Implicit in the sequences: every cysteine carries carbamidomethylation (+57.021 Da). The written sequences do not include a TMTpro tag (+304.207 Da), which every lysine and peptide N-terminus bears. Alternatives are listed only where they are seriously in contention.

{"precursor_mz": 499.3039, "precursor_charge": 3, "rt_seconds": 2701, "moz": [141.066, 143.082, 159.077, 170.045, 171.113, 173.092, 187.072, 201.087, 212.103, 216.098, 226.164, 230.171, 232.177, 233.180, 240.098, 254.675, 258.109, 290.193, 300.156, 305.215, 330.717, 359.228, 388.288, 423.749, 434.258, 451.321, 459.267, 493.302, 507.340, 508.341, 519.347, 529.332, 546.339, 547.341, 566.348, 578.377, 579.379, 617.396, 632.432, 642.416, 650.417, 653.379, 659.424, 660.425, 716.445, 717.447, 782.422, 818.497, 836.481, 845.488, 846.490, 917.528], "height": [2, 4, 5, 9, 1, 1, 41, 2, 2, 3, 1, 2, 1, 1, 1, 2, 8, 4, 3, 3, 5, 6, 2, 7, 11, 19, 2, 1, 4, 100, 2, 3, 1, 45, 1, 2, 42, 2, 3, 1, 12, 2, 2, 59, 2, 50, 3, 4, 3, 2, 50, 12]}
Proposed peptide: ELIGEAAGK - 0.99
Monoisotopic mass: 1494.8903 Da
Error: -0.3 ppm
Source protein: Argininosuccinate lyase (Asl, Q91YI0)
Location: 98-106
Taxon: Mus musculus
Precursor neutral mass: 1494.890 Da
Residues the ladder does not order: none
Labelled peaks:
  451.321 y1
  226.164 y1++
  508.341 y2
  254.675 y2++
  579.379 y3
  290.193 y3++
  650.417 y4
  836.481 y6
  434.258 b1
  547.341 b2
  660.425 b3
  717.447 b4
  846.490 b5
  917.528 b6
  529.332 b2-H2O
  642.416 b3-H2O
  519.347 a2
  632.432 a3
  818.497 a5
  493.302 p-H2O+++
  143.082 internal-AA
  159.077 internal-GE-CO
  171.113 internal-IG
  173.092 internal-EA-CO
  187.072 internal-GE
  201.087 internal-EA
  240.098 internal-GEA-H2O
  258.109 internal-GEA
  300.156 internal-IGE
  305.215 whole tag

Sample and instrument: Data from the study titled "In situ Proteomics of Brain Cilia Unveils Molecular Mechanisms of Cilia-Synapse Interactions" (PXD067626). In terms of species, the sample is from Mus musculus. Experimental condition: extract: streptavidin-enriched biotinylated proteins; fraction: fraction 5. Proteins were cut into peptides with trypsin. The peptide ions were fragmented by HCD.